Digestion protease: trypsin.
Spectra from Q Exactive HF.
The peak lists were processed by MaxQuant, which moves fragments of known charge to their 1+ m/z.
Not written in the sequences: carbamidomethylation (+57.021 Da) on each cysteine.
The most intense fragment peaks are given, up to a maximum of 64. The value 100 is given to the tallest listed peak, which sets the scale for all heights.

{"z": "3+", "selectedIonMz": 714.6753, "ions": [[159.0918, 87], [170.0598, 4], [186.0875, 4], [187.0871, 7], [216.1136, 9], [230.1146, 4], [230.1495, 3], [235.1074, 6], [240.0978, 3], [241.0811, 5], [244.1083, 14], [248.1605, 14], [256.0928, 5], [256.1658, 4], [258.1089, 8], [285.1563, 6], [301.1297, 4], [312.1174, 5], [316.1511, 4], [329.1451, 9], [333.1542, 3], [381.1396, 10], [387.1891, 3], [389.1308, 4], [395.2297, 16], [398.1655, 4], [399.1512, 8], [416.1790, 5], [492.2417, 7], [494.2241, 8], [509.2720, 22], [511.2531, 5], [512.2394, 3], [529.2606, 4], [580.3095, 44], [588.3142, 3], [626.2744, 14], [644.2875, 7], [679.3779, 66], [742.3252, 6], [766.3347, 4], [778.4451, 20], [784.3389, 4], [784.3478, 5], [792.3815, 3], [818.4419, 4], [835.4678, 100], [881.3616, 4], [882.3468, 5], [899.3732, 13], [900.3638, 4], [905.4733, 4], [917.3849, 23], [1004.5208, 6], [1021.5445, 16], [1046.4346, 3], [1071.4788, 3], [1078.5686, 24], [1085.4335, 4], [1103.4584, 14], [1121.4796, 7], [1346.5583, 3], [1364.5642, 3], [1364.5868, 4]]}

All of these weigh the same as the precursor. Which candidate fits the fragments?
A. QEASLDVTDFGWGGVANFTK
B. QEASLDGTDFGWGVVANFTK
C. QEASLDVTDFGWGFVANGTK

B

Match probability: 0.99
Annotation:
mz,ion
159.0918,imm W
186.0875,int. AN
216.1136,int. GW-CO
230.1146,a(2)
230.1495,y(2)-H2O
240.0978,b(2)-H2O
241.0811,b(2)-NH3
244.1083,int. GW
248.1605,y(2)
256.1658,int. GVV
258.1089,b(2)
285.1563,int. VAN
301.1297,int. GWG
312.1174,b(3)-NH3
316.1511,int. SLD
329.1451,b(3)
333.1542,int. ANF
387.1891,int. ASLD
389.1308,int. DGTD
395.2297,y(3)
398.1655,b(4)-H2O
399.1512,b(4)-NH3
416.1790,b(4)
492.2417,y(4)-NH3
509.2720,y(4)
511.2531,b(5)-H2O
512.2394,b(5)-NH3
529.2606,b(5)
580.3095,y(5)
626.2744,b(6)-H2O
644.2875,b(6)
679.3779,y(6)
778.4451,y(7)
784.3478,b(8)-H2O
818.4419,y(8)-NH3
835.4678,y(8)
899.3732,b(9)-H2O
900.3638,b(9)-NH3
917.3849,b(9)
1004.5208,y(9)-NH3
1021.5445,y(9)
1046.4346,b(10)-H2O
1078.5686,y(10)
1103.4584,b(11)-H2O
1121.4796,b(11)
1346.5583,b(13)-H2O
1364.5642,b(13)